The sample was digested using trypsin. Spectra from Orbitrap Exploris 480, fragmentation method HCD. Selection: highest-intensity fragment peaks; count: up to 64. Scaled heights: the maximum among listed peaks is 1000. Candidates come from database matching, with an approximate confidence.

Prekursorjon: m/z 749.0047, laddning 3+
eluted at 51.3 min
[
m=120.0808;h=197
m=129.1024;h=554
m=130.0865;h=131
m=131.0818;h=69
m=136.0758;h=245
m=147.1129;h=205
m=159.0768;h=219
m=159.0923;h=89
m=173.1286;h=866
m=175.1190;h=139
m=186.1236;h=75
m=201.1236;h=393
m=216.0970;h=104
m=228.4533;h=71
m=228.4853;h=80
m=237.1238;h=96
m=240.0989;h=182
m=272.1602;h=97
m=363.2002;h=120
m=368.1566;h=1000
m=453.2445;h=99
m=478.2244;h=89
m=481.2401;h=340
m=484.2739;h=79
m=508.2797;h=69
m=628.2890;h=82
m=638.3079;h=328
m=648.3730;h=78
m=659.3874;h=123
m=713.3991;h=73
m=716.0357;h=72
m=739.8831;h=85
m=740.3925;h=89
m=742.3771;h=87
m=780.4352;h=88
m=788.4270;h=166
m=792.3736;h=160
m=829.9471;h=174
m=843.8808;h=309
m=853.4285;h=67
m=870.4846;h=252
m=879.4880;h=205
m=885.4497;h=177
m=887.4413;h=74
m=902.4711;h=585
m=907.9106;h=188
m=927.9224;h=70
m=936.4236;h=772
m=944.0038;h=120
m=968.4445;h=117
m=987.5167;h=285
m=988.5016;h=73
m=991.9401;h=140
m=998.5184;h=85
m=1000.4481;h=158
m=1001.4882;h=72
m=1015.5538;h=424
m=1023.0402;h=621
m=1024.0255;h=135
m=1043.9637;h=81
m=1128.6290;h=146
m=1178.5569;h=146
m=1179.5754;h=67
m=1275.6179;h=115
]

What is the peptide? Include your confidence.
TGSQGQCTQVRVEFMDDTSR (very strong)

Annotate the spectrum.
120.0808: Imm-F | 131.0818: a2 | 159.0768: b2 | 175.1190: y1 | 363.2002: y3 | 478.2244: y4 | 628.2890: y10^2 | 792.3736: y13^2 | 843.8808: y14^2 | 907.9106: y15^2 | 936.4236: y16^2 | 991.9401: y17-NH3^2 | 1000.4481: y17^2 | 1043.9637: y18^2

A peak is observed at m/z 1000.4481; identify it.
The peak at m/z 1000.4481 belongs to y17^2, i.e. the last 17 residues (QGQCTQVRVEFMDDTSR), charge 2+.